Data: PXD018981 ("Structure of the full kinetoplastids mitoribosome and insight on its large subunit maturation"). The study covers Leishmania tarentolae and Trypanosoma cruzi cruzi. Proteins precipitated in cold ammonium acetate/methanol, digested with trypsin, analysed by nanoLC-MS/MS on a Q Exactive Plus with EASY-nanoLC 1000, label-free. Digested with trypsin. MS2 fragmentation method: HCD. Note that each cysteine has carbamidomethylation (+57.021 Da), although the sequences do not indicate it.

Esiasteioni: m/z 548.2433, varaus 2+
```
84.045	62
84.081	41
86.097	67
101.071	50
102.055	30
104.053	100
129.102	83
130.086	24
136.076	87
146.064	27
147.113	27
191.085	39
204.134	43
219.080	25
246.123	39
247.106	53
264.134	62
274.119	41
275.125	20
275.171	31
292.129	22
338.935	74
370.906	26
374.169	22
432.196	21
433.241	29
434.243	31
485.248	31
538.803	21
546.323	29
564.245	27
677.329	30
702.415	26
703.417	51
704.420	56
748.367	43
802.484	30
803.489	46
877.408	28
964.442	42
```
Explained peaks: 564.245 is y4, 677.329 is y5, 748.367 is y6, 877.408 is y7, 964.442 is y8, 219.080 is b2, 191.085 is a2, 84.045 is immonium E-H2O, 86.097 is immonium L/I, 102.055 is immonium E, 104.053 is immonium M
Possible peptides:
1. MSEALEEMR 99%
Chemical formula: C43H74N12O17S2 | Cleavages seen: 5 of 8 | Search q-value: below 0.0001 | Source protein: Uncharacterized protein (LtaPh_3315600, A0A640KQV2) | Observed mass: 1094.472 Da | Order taken from the database: E6-R9
Probable second peptide in the scan: QYVGVLGTAGK, 2+, precursor 546.81. Ions: 147.113 is y1, 204.134 is y2, 275.171 is y3, 292.129 is b2, 433.241 is y5, 546.323 is y6, 702.415 is y8